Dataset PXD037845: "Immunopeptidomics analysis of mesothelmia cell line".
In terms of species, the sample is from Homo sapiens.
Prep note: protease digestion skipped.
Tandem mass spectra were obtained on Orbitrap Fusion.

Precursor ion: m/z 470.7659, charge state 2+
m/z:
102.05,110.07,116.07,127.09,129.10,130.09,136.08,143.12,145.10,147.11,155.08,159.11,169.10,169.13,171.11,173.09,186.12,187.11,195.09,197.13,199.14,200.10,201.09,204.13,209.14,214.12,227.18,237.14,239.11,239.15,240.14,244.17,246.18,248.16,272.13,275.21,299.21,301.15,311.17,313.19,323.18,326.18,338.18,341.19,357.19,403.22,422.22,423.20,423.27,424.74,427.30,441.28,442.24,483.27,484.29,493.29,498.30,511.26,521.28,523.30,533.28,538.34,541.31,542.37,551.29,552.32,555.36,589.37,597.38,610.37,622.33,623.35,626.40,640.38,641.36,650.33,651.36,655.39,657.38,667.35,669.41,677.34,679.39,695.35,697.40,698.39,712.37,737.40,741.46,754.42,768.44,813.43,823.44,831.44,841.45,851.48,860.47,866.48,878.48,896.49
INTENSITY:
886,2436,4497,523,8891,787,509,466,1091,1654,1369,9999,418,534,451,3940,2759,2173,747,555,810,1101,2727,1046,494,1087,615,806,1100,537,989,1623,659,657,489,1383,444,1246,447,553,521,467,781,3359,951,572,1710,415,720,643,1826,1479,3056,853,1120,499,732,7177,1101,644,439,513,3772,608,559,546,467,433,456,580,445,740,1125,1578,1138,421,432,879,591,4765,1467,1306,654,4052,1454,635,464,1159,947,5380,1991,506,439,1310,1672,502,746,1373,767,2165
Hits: {"SVNVVTHGK": 0.99}
Chemical formula: C40H69N13O13; Calculated mass: 939.5138 Da; Error: +3.7 ppm; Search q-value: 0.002; Protein match: Rap guanine nucleotide exchange factor 3 (RAPGEF3, O95398); Location: 290-298; Species: Homo sapiens; Observed mass: 939.517 Da; Stretches of unproven order: S1-V2
Assignments:
mz,ion
147.11,y1
204.13,y2
341.19,y3
442.24,y4
541.31,y5
640.38,y6
754.42,y7
187.11,b2
301.15,b3
737.40,b7
129.10,y1-H2O
130.09,y1-NH3
186.12,y2-H2O
323.18,y3-H2O
523.30,y5-H2O
623.35,y6-NH3
169.10,b2-H2O
159.11,a2
313.19,internal-VNV
338.18,internal-VTH
110.07,imm. H